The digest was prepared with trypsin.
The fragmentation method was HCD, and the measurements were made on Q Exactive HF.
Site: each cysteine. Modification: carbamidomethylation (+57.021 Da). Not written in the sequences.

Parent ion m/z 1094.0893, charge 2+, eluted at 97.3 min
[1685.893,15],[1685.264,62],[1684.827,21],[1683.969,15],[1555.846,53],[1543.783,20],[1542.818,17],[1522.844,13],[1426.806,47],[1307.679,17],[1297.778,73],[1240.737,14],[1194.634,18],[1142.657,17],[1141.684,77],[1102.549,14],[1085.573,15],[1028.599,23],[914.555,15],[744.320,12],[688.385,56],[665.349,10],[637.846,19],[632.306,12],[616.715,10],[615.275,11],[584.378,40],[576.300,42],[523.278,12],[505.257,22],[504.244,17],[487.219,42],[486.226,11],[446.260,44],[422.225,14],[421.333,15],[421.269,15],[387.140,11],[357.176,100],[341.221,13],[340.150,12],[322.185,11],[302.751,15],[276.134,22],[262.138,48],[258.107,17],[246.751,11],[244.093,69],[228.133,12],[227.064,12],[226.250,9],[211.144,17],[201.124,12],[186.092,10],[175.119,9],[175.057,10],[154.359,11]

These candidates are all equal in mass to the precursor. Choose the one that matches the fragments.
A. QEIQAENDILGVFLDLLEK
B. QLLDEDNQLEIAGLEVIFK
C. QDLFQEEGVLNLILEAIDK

C, that is, QDLFQEEGVLNLILEAIDK.

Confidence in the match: fairly high
Peak annotations:
* 227.064 = b2-NH3
* 228.133 = internal-LN
* 244.093 = b2
* 258.107 = internal-QE
* 262.138 = y2
* 276.134 = internal-FQ
* 340.150 = b3-NH3
* 341.221 = internal-LNL
* 357.176 = b3
* 446.260 = y4
* 486.226 = b4-H2O
* 487.219 = b4-NH3
* 504.244 = b4
* 615.275 = b5-NH3
* 632.306 = b5
* 688.385 = y6
* 744.320 = b6-NH3
* 914.555 = y8
* 1028.599 = y9
* 1085.573 = precursor-NH3^2
* 1141.684 = y10
* 1240.737 = y11
* 1297.778 = y12
* 1426.806 = y13
* 1555.846 = y14